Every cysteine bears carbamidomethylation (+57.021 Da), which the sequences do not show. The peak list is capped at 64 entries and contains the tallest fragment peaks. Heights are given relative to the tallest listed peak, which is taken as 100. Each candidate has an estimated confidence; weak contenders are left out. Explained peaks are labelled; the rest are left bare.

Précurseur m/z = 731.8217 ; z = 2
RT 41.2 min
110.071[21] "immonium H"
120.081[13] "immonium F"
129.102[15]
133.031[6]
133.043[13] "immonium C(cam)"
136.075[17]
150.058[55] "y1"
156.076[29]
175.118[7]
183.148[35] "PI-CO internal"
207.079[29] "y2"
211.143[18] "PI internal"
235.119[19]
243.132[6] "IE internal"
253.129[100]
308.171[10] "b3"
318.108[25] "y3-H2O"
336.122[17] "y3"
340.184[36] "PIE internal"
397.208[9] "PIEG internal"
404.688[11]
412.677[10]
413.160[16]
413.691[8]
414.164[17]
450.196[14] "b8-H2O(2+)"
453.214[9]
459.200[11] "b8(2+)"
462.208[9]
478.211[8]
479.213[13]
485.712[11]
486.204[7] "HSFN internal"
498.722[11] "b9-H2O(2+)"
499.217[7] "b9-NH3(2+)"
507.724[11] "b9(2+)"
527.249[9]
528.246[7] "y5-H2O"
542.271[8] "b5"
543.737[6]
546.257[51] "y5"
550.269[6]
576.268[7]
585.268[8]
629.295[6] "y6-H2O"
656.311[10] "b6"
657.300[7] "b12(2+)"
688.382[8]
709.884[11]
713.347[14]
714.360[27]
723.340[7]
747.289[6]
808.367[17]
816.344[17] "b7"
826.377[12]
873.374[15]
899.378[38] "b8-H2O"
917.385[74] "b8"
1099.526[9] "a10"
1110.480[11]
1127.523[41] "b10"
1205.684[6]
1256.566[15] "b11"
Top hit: VAHSFNCTPIEGM
ID confidence: near certain, 99%
Chemical formula: C62H95N17O20S2
Precursor mass error: -6.3 ppm
Matched intensity: 57%
Cleavages seen: 9 of 12
Protein match: Proliferation-associated protein 2G4 (PA2G4, Q9UQ80)
Taxon: Homo sapiens

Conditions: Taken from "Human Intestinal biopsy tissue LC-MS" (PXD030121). Organism: Homo sapiens. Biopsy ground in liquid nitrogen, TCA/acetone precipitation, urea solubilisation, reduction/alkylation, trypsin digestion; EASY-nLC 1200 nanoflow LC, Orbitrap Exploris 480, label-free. The digest was prepared with trypsin. Recorded with HCD fragmentation (instrument: Orbitrap Exploris 480).